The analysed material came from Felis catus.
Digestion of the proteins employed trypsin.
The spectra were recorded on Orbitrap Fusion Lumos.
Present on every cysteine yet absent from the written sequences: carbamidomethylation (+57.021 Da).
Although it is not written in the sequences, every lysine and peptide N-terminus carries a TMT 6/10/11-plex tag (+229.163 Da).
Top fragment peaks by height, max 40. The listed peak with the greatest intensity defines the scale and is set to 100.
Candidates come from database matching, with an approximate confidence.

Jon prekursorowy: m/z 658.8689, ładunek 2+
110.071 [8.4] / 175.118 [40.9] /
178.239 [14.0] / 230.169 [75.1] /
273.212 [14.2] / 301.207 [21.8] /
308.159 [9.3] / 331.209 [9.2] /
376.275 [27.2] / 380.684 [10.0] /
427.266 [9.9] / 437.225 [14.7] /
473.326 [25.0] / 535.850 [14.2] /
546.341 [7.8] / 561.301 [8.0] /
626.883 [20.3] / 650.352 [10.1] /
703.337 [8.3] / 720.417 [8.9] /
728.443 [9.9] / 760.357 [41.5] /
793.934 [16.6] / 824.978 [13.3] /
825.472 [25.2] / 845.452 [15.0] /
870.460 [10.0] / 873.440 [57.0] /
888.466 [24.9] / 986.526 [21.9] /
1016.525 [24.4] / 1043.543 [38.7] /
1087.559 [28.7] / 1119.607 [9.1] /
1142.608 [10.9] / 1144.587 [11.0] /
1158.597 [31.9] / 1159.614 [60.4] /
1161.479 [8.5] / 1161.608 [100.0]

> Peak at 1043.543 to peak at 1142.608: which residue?
The gap comes to 99.065. The residue that fits is valine (V), residue mass 99.068.

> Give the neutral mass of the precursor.
1315.723 Da, calculated as (m/z − 1.00728) × 2.

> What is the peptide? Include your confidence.
AQCGGGLLGVR
Match probability: 99%

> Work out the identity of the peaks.
mz,ion
175.118,y1
230.169,tag ion
273.212,a1
301.207,b1
331.209,y3
427.266,y4-17
561.301,a3
650.352,prec-17^2
703.337,b5
728.443,y8
760.357,b6
845.452,a7
873.440,b7
888.466,y9
986.526,b8
1016.525,y10
1043.543,b9
1142.608,b10

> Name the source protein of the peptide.
Versican core protein (VCAN, A0ABI7Z9G7), residues 314 to 324.

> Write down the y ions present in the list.
y1, y3, y8, y9 and y10.

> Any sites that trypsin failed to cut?
None.

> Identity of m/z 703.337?
The annotation at m/z 703.337 is b5, which stands for the first 5 residues (AQCGG), charge 1+.